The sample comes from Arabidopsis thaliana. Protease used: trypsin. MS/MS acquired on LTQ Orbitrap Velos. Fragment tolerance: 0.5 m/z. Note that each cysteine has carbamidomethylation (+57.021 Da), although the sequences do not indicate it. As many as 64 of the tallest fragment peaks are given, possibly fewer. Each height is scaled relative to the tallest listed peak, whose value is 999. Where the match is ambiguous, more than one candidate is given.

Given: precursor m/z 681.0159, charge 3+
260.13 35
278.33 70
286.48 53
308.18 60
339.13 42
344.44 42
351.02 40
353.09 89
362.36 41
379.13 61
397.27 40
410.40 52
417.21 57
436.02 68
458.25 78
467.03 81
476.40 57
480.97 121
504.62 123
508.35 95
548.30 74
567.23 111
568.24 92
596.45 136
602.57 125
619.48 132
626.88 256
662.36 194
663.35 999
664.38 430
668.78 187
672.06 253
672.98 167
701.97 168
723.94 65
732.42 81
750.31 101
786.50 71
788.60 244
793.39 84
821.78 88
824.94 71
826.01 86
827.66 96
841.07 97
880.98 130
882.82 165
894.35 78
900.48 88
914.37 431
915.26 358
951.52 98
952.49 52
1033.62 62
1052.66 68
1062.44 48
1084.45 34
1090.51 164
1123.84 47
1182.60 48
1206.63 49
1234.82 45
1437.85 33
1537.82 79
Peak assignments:
278.33	y2 +MK
788.60	y7
951.52	y8 +Y
476.40	y8 2+
1123.84	y10 +DG
732.42	y13 2+ +LVQ
914.37	y16 2+ +FSE
362.36	b3 +DVF
1033.62	b9
1090.51	b10 +G
1537.82	b14
826.01	b15 2+ +I
882.82	b16 2+ +I
260.13	y2-H2O
900.48	b8-H2O
508.35	b9-H2O 2+
663.35	a6
504.62	y4 or y9 2+
952.49	y8 13C
Likeliest peptide: DVFSELVQDGYGNLIIMK [almost certain]
Modified residues: none | Chemical formula: C92H145N21O29S | Theoretical neutral mass: 2040.0238 Da | Precursor mass error: +1.0 ppm | Bonds covered: 10 of 17 | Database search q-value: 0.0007 | Order taken from the database: D1-V2, S4-E5, L6-Q8, G12-L14, M17-K18